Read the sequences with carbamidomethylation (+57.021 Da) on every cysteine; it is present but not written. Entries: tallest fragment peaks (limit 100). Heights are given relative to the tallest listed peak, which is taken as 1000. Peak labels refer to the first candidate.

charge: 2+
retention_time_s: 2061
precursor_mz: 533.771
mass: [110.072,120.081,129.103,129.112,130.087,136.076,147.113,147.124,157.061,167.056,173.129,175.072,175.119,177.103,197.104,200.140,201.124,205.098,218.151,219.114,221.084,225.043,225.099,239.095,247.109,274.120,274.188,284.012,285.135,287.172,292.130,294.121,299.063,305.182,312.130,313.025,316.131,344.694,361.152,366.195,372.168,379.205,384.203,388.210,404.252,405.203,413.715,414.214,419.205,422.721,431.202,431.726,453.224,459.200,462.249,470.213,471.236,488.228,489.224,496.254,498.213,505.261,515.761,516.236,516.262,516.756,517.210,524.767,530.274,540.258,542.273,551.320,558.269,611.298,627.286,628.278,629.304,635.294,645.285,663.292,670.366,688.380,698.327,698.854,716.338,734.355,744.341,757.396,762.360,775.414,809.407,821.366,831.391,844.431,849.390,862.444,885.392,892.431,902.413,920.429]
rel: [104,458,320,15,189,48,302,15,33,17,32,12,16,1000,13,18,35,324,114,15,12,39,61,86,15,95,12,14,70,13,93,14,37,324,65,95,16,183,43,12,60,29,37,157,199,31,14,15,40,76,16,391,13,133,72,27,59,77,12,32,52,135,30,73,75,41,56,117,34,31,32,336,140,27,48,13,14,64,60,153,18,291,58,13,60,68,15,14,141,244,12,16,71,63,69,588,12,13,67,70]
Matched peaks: 110.072: imm. H; 120.081: imm. F; 129.103: y1-H2O; 130.087: y1-NH3; 147.113: y1; 157.061: SS-H2O internal; 175.072: SS internal; 177.103: a2; 197.104: SH-CO internal; 200.140: y2-H2O; 201.124: y2-NH3; 205.098: b2; 218.151: y2; 225.099: SH internal; 274.120: b3-H2O; 285.135: HF internal; 287.172: y3-H2O; 292.130: b3; 294.121: SSH-H2O internal; 305.182: y3; 312.130: SSH internal; 344.694: y6^2; 361.152: b4-H2O; 372.168: SHF internal; 379.205: y7-H2O^2; 384.203: HFV internal; 388.210: y7^2; 404.252: y4; 422.721: y8-H2O^2; 431.726: y8^2; 459.200: FSSH internal; 471.236: SHFV internal; 496.254: y9-H2O^2; 498.213: b5-H2O; 505.261: y9^2; 524.767: p-H2O^2; 551.320: y5; 635.294: a6; 645.285: b6-H2O; 663.292: b6; 670.366: y6-H2O; 688.380: y6; 744.341: b7-H2O; 757.396: y7-H2O; 762.360: b7; 775.414: y7; 844.431: y8-H2O; 849.390: b8; 862.444: y8; 892.431: a9; 902.413: b9-H2O; 920.429: b9
Proposed peptide: GFSSHFVSAK
Chance of being right: 99%
Modifications: none | Protein: Ras-related protein Rab-28 (RAB28, P51157) | Protein positions: 152-161 | Taxon: Homo sapiens

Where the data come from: The sample material stems from Homo sapiens. MS2 fragmentation method: HCD.